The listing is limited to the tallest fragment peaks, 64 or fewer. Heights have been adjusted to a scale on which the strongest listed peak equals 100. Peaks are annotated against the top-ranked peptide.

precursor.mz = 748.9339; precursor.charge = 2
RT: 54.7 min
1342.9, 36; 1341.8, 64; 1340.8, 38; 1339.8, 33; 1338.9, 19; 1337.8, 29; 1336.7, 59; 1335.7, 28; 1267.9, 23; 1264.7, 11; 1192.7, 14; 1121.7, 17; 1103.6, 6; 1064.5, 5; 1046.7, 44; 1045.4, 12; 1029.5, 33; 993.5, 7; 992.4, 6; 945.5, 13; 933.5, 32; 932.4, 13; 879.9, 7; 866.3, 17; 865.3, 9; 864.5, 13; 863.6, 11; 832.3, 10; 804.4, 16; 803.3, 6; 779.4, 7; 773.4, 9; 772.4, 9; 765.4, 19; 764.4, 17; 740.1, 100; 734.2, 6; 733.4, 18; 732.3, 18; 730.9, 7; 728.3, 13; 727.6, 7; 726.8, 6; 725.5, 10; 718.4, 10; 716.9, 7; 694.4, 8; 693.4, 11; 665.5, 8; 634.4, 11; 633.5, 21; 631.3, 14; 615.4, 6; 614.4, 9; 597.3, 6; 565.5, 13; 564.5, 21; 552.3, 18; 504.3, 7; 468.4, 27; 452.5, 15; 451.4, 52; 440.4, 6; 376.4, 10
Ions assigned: y1 = 451.4 | y2 = 552.3 | y3 = 665.5 | y4 = 779.4 | y5 = 866.3 | y6 = 1029.5 | b1 = 468.4 | b2 = 631.3 | b3 = 718.4 | b4 = 832.3 | b5 = 945.5 | b6 = 1046.7 | a1 = 440.4 | p-H2O++ = 740.1 | y1 isotope = 452.5
Peptide matches: {"[TMTpro]-YYSNLTK[TMTpro]": "98%"}
Modifications: a TMTpro tag on the N-terminus and a TMTpro tag on K7 | Chemical formula: C57[13C]14H111N11[15N]4O19 | Bonds covered: 6 of 6 | Protein: Eukaryotic elongation factor 2 kinase (EEF2K, O00418) | Position in protein: 59-65 | Protein's organism: Homo sapiens

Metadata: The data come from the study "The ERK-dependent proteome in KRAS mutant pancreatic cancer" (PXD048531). Sample organism: Homo sapiens. The digestion used trypsin. Acquired on Orbitrap Fusion Lumos with CID. Fragment tolerance: 0.5 m/z.